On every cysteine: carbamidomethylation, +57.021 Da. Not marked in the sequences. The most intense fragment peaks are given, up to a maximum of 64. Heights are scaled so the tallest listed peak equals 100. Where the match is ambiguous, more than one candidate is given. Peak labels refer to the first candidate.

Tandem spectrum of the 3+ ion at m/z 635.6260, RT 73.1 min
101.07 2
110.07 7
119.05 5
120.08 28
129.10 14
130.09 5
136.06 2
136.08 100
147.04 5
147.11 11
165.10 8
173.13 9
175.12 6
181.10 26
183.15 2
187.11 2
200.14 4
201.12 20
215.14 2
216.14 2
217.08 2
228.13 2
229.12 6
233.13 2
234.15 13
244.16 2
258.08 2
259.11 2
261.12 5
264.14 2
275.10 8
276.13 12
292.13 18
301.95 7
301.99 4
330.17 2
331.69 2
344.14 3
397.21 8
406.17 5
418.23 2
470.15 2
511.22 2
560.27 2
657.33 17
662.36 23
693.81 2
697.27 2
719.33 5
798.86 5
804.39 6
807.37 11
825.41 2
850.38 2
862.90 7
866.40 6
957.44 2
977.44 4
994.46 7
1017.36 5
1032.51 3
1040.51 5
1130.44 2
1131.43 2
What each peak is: [(136.08, "Imm-Y"), (120.08, "Imm-F"), (201.12, "int. DI-CO"), (292.13, "b2"), (657.33, "y5"), (129.10, "y1-H2O"), (234.15, "y2"), (147.11, "y1"), (807.37, "y13++"), (275.10, "b2-NH3"), (397.21, "y3"), (110.07, "Imm-H"), (862.90, "y14-NH3++"), (229.12, "int. DI"), (804.39, "y6"), (130.09, "y1-NH3"), (406.17, "b3"), (798.86, "y13-NH3++"), (261.12, "int. PY"), (200.14, "int. NL-CO"), (1032.51, "y8"), (470.15, "int. GCHD"), (693.81, "y11++"), (101.07, "Imm-Q"), (233.13, "int. PY-CO"), (228.13, "int. NL"), (264.14, "a2"), (560.27, "y4"), (216.14, "y2-H2O"), (511.22, "int. PYYS")]
Interpretation: YQNLGCHDIFPYYSK (confidence 0.99)
Modifications: only the fixed ones; Chemical formula: C88H121N21O25S; Calculated mass: 1903.8563 Da; Precursor error: -0.1 ppm; Matched intensity: 65%; Bonds covered: 10 of 14; Precursor neutral mass: 1903.856 Da

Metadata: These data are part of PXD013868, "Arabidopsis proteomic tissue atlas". The material is from Arabidopsis thaliana. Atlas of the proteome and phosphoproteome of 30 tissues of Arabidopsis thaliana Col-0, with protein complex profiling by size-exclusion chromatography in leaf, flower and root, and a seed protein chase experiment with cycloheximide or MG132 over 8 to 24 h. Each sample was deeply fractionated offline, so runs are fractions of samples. Conditions of this sample: strain: Columbia-0; genotype: wild type. Protease used: trypsin. Instrument: Q Exactive HF, HCD.